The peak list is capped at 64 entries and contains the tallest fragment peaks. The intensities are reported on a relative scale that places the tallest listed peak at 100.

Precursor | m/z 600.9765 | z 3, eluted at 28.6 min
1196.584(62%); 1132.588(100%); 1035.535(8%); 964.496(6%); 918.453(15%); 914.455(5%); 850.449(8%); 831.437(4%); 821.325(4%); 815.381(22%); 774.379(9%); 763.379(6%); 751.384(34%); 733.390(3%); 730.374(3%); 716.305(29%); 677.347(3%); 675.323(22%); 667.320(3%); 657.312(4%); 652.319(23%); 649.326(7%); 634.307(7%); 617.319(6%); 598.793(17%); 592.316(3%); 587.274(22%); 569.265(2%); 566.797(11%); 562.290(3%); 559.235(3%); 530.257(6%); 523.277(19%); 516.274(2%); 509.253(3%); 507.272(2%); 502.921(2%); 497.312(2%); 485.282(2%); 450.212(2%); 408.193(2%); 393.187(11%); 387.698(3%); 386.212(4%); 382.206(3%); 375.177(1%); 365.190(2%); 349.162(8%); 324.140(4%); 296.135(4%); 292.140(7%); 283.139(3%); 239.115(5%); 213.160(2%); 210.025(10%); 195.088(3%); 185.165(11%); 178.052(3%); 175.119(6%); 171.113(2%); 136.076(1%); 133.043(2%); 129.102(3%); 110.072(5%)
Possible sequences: {"VLPGHTPGQVVEHM(ox)QR": "99%"}
Modifications: oxidation on M14
Formula: C77H125N25O23S
Mass error: -1.3 ppm
Bond coverage: 9 of 15
Species: Chlamydomonas reinhardtii
Neutral mass: 1799.908 Da
Labelled peaks: y1+ = 175.119, y3+ = 450.212, y4+ = 587.274, y5+ = 716.305, y6+ = 815.381, y6++ = 408.193, y7+ = 914.455, y10+ = 1196.584, y10++ = 598.793, y11++ = 649.326, y14+++ = 530.257, b2+ = 213.160, y3-CH4SO+ = 386.212, y4-CH4SO+ = 523.277, y4-H2O+ = 569.265, y5-CH4SO+ = 652.319, y6-CH4SO+ = 751.384, y7-CH4SO+ = 850.449, y9-CH4SO+ = 1035.535, y10-CH4SO+ = 1132.588, y10-CH4SO++ = 566.797, y11-CH4SO++ = 617.319, a2+ = 185.165, internal PGQ = 283.139, internal PGH = 292.140, internal GHT = 296.135, internal PGQV = 382.206, internal PGHT = 393.187, imm H = 110.072

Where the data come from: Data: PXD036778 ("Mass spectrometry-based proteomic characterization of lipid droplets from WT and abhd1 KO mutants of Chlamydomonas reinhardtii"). Species sampled: Chlamydomonas reinhardtii. Protease for the digest: trypsin. The mass spectrometer used for acquisition was Q Exactive HF.